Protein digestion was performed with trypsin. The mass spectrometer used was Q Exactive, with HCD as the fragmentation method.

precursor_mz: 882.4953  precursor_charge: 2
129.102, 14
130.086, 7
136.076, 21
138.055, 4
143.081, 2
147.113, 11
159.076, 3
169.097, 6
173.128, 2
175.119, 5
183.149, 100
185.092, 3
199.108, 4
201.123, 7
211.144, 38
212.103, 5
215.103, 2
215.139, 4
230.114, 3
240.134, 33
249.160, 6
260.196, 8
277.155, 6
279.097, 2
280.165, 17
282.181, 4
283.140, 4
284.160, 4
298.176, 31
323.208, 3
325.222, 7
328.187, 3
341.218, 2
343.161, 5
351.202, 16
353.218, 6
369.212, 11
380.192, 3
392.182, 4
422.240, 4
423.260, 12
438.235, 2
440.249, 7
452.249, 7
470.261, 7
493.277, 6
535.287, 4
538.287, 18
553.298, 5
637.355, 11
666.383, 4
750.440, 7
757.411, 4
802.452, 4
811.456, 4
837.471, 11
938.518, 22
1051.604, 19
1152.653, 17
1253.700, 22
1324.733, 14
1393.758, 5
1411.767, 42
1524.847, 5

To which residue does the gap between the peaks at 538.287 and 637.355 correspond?
Difference 99.068, in line with valine (V) (residue mass 99.068).

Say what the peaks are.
{"147.113": "y1 +K", "260.196": "y2 +I", "423.260": "y3 +Y", "538.287": "y4 +D", "637.355": "y5 +V", "750.440": "y6 +L", "837.471": "y7 +S", "938.518": "y8 +T", "1051.604": "y9 +L", "1152.653": "y10 +T", "1253.700": "y11 +T", "1324.733": "y12 +A", "1411.767": "y13 +S", "1524.847": "y14 +I", "811.456": "y15^2+ +P", "143.081": "b2 +AA", "240.134": "b3 +P", "353.218": "b4 +I", "440.249": "b5 +S", "129.102": "y1-H2O", "130.086": "y1-NH3", "1393.758": "y13-H2O", "802.452": "y15-H2O^2+", "422.240": "b5-H2O", "493.277": "b6-H2O", "325.222": "a4", "159.076": "int(SA)", "169.097": "int(AP)", "173.128": "int(IS-CO)", "183.149": "int(PI-CO)", "201.123": "int(IS)", "211.144": "int(PI)", "215.103": "int(VD)", "215.139": "int(TL)", "249.160": "int(YI-CO)", "277.155": "int(YI)", "279.097": "int(DY)", "280.165": "int(PIS-H2O)", "282.181": "int(API)", "298.176": "int(PIS)", "328.187": "int(LVD)", "369.212": "int(APIS)", "392.182": "int(DYI)", "470.261": "int(PISAT)", "136.076": "Y immonium"}

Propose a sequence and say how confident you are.
AAPISATTLTSLVDYIK
Conf.: very high, 99%

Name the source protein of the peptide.
Phage protein (RIL182_01006, A0AAQ2UC21), residues 45 to 61 (not unique: other genes encoding it, 1).